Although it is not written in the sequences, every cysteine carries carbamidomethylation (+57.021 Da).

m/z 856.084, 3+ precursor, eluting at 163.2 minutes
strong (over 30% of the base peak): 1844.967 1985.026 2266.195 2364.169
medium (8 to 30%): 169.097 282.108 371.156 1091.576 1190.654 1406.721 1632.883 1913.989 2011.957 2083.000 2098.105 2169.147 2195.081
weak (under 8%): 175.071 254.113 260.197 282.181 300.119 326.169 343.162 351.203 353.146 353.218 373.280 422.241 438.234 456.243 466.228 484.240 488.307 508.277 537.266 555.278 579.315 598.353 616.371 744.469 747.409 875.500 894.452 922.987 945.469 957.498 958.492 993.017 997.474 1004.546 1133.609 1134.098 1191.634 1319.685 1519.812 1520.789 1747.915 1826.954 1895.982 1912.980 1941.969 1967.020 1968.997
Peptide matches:
1) DSPALAS[Phospho]PDLLSEVSEMKQDLIK, probability 99%
Modifications: phosphorylation on S7; Elemental formula: C107H181N26O42PS; Share of listed intensity explained: 89%; Bond coverage: 20 of 22; From protein: Ankyrin-2b isoform X1 (ank2b, A0A6P6PQP8); Neutral mass: 2565.230 Da; Residues whose order the peaks leave open: D1-S2, I22-K23
Marked peaks:
- 260.20: y2
- 373.28: y3
- 488.31: y4
- 616.37: y5
- 744.47: y6
- 875.50: y7
- 1004.55: y8
- 1091.58: y9
- 1190.65: y10
- 1319.69: y11
- 1406.72: y12
- 1519.81: y13
- 1632.88: y14
- 1747.92: y15
- 1844.97: y16
- 922.99: y16^2+
- 2011.96: y17
- 2083.00: y18
- 2364.17: y21
- 300.12: b3
- 371.16: b4
- 484.24: b5
- 555.28: b6
- 598.35: y5-18
- 1826.95: y16-18
- 1913.99: y17-98
- 957.50: y17-98^2+
- 997.47: y17-18^2+
- 1985.03: y18-98
- 993.02: y18-98^2+
- 2098.11: y19-98
- 2169.15: y20-98
- 2266.20: y21-98
- 1133.61: y21-98^2+
- 282.11: b3-18
- 353.15: b4-18
- 466.23: b5-18
- 537.27: b6-18
- 175.07: a2
- 343.16: a4
- 456.24: a5
- 169.10: int. PA
- 282.18: int. PAL
- 326.17: int. PDL
- 353.22: int. PALA

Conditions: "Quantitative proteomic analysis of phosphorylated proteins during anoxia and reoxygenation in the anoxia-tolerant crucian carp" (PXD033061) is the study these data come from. Taxonomy: Carassius carassius. The sample: material: brain; extract: phosphopeptides (TiO2 enrichment). Digested with trypsin. Acquired on Q Exactive.